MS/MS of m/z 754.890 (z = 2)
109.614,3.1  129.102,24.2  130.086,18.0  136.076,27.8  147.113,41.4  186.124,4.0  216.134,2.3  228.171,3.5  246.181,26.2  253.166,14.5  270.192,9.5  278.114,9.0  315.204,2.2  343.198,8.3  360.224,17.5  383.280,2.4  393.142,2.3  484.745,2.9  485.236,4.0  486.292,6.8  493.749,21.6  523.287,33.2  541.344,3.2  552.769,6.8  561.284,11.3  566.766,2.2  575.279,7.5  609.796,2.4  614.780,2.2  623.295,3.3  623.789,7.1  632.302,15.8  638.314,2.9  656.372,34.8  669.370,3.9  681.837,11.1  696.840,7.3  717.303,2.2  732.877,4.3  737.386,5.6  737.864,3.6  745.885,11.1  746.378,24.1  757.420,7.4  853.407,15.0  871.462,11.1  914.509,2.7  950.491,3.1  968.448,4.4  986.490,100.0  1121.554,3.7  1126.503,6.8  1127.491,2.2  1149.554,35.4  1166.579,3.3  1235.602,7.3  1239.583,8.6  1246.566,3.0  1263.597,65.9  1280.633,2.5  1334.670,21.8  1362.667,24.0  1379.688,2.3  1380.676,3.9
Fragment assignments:
y(1)-H2O 129.102
y(1)-NH3 130.086
imm(Y) 136.076
y(1) 147.113
y(2)-H2O 228.171
y(2) 246.181
b(2)-NH3 253.166
b(2) 270.192
int. YN 278.114
y(3)-NH3 343.198
y(3) 360.224
b(3) 383.280
int. NDY 393.142
b(9)-H2O^2+ 484.745
b(9)-NH3^2+ 485.236
b(9)^2+ 493.749
y(4) 523.287
b(5) 541.344
b(10)-NH3^2+ 566.766
b(10)^2+ 575.279
b(11)-H2O^2+ 623.295
b(11)-NH3^2+ 623.789
b(11)^2+ 632.302
y(5) 638.314
b(6) 656.372
b(12)^2+ 681.837
precursor-H2O^2+ 745.885
precursor-NH3^2+ 746.378
b(7) 757.420
y(7) 853.407
b(8) 871.462
b(9) 986.490
a(10) 1121.554
y(10) 1126.503
b(10) 1149.554
a(11) 1235.602
y(11) 1239.583
b(11)-NH3 1246.566
b(11) 1263.597
a(12) 1334.670
b(12) 1362.667
Ranked matches:
#1 LRIGTDTNDYNVK | 99%
Mods: none; Elemental formula: C64H105N19O23; Theoretical neutral mass: 1507.7631 Da; Matched intensity: 88%; Cleavages seen: 10 of 12; Taxon: Akkermansia muciniphila; Neutral mass: 1507.765 Da; Order not shown by the fragments: L1-R2, G4-T5

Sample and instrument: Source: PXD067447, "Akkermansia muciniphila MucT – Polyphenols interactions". The sample material stems from Akkermansia muciniphila ATCC BAA-835. Sample details: strain: MucT (ATCC BAA-835); material: cells; medium: basal medium; treatment: vehicle control; time: 12 h. Protein digestion was performed with trypsin. The mass spectrometer used was Orbitrap Exploris 480, with HCD as the fragmentation method.